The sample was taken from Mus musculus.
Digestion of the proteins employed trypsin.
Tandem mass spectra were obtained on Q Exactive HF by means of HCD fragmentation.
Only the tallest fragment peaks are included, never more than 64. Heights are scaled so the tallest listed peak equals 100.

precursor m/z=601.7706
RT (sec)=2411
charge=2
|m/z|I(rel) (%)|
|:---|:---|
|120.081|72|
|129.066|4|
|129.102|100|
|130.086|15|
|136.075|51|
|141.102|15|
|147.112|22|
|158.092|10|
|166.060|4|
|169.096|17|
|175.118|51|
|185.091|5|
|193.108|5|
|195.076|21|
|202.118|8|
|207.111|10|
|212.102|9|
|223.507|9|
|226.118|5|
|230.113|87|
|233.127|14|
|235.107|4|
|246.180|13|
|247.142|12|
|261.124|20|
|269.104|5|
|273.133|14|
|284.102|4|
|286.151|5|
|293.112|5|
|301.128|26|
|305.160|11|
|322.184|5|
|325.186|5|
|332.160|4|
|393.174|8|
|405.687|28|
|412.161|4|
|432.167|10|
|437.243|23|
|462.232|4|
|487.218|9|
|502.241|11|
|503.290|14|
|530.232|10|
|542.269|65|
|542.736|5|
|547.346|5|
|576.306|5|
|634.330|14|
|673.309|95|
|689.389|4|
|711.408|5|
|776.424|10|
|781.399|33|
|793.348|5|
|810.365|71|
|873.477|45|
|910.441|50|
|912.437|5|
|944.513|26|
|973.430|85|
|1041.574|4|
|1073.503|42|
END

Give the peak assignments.
  175.118 y(1) +R
  322.184 y(2) +F
  542.269 y(4) +GY
  673.309 y(5) +M
  810.365 y(6) +H
  405.687 y(6)(2+)
  973.430 y(7) +Y
  487.218 y(7)(2+)
  230.113 b(2) +TQ
  393.174 b(3) +Y
  530.232 b(4) +H
  158.092 y(1)-NH3
  305.160 y(2)-NH3
  793.348 y(6)-NH3
  542.736 y(8)-NH3(2+)
  212.102 b(2)-H2O
  202.118 a(2)
  502.241 a(4)
  269.104 HM internal
  273.133 YH-CO internal
  301.128 YH internal
  432.167 YHM internal
  120.081 imm(F)
  136.075 imm(Y)

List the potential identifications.
TQYHMGYFR [99%]

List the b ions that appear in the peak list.
b2, b3 and b4.

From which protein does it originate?
Histone PARylation factor 1 (Hpf1, Q8CFE2), residues 125 to 133.